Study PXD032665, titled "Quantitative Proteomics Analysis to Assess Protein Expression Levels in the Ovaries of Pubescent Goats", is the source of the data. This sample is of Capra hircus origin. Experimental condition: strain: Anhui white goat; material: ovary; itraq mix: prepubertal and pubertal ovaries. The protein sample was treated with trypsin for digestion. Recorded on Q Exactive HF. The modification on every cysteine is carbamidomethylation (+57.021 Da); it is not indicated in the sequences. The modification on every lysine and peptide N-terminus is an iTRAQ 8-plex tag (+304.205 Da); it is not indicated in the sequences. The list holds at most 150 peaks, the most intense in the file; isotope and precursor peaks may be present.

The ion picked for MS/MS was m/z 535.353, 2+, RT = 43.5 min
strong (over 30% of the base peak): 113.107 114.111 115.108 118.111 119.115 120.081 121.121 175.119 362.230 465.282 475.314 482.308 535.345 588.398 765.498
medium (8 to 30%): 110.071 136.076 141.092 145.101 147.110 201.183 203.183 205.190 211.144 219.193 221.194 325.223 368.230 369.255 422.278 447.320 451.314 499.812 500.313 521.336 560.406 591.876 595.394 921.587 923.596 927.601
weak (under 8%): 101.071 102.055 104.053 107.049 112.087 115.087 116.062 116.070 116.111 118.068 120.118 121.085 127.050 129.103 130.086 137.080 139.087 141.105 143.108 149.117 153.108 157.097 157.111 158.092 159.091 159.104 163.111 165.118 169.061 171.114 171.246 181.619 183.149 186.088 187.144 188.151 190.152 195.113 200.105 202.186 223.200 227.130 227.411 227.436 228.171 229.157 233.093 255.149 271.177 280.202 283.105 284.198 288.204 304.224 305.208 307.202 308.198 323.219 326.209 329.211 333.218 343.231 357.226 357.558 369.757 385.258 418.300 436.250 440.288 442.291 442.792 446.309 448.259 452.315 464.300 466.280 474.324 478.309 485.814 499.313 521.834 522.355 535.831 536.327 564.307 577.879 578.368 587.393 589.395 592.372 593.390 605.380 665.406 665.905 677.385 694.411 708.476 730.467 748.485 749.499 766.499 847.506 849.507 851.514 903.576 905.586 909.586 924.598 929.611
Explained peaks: {"119.115": "reporter", "121.121": "reporter", "118.111": "reporter", "114.111": "reporter", "113.107": "reporter", "115.108": "reporter", "465.282": "y4-NH3", "482.308": "y4", "475.314": "b2", "175.119": "y1", "588.398": "b3", "362.230": "b1", "447.320": "a2", "368.230": "y3-NH3", "595.394": "y5", "560.406": "a3", "385.258": "y3", "308.198": "LPP internal", "708.476": "y6", "158.092": "y1-NH3", "112.087": "Imm-R-NH3", "464.300": "y4-H2O", "578.368": "y5-NH3", "271.177": "y2-NH3", "288.204": "y2", "116.111": "reporter", "120.118": "reporter"}
Assignment: GLLPPLR (prob. 70%) or GILPPLR (prob. 30%)
The I/L forms fit the peaks equally well.
Precursor neutral mass: 1068.691 Da